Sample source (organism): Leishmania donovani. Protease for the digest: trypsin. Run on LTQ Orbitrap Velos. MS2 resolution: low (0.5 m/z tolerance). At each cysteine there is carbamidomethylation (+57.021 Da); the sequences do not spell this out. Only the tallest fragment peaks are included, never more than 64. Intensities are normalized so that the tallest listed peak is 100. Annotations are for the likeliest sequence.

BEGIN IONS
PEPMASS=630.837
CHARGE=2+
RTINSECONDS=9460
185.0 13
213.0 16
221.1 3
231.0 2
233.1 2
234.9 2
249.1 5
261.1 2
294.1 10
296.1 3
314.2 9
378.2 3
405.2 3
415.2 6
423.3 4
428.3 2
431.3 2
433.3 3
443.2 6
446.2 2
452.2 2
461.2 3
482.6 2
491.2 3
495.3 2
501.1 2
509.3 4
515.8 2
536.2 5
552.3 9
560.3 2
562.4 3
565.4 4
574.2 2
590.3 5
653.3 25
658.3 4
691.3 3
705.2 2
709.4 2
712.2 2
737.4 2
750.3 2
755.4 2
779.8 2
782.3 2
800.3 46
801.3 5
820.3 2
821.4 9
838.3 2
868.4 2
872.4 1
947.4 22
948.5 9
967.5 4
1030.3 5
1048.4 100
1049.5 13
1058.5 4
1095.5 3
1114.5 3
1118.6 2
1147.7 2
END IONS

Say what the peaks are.
- a2, 185.0
- b2, 213.0
- y2, 294.1
- b3-H2O, 296.1
- b3, 314.2
- y3-H2O, 405.2
- y3, 423.3
- a4, 433.3
- b4-H2O, 443.2
- b4, 461.2
- y4, 552.3
- b5-H2O, 590.3
- y5, 653.3
- b6-H2O, 691.3
- y6-H2O, 782.3
- y6, 800.3
- y6 isotope, 801.3
- b7, 838.3
- y7, 947.4
- y7 isotope, 948.5
- b8, 967.5
- y8-H2O, 1030.3
- y8, 1048.4
- y8 isotope, 1049.5
- b9, 1114.5
- y9, 1147.7

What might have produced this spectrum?
LVTFFTEEFK
Probability: 99%

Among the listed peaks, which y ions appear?
y2, y3, y4, y5, y6, y7, y8 and y9.

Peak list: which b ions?
b2, b3, b4, b7, b8 and b9.

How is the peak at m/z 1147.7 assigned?
The annotation at m/z 1147.7 is y9, which stands for the last 9 residues (VTFFTEEFK), charge 1+.